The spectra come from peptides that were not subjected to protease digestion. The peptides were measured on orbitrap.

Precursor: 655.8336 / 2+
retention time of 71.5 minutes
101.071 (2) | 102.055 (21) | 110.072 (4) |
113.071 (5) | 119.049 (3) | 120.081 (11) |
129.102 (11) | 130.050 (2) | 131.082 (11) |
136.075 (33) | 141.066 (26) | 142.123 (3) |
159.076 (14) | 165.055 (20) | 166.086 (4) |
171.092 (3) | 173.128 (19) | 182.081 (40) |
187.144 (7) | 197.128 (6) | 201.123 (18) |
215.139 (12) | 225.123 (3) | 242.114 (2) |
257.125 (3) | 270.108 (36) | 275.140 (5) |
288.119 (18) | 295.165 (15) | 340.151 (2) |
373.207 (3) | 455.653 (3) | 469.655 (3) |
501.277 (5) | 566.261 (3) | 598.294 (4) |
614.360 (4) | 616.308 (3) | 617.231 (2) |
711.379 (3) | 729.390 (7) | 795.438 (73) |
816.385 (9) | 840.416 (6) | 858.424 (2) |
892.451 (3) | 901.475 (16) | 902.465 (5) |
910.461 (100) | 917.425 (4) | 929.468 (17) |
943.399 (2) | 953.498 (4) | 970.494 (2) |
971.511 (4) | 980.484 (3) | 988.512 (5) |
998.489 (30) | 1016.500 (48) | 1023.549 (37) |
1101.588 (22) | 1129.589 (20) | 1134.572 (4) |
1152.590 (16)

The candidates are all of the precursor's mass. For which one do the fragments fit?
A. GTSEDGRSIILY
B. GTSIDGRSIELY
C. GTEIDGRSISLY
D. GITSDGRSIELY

The answer is C. Count of matched b and y ions: 6 for A, 6 for B, 12 for C and 4 for D.

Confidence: almost certain
Peak labels:
mz,ion
182.081,y1
295.165,y2
795.438,y7
910.461,y8
1023.549,y9
1152.590,y10
159.076,b2
288.119,b3
816.385,b8
929.468,b9
1016.500,b10
1129.589,b11
892.451,y8-18
1134.572,y10-18
141.066,b2-18
270.108,b3-18
998.489,b10-18
131.082,a2
901.475,a9
988.512,a10
1101.588,a11
173.128,SI-28 internal
201.123,SI internal
102.055,immonium E
136.075,immonium Y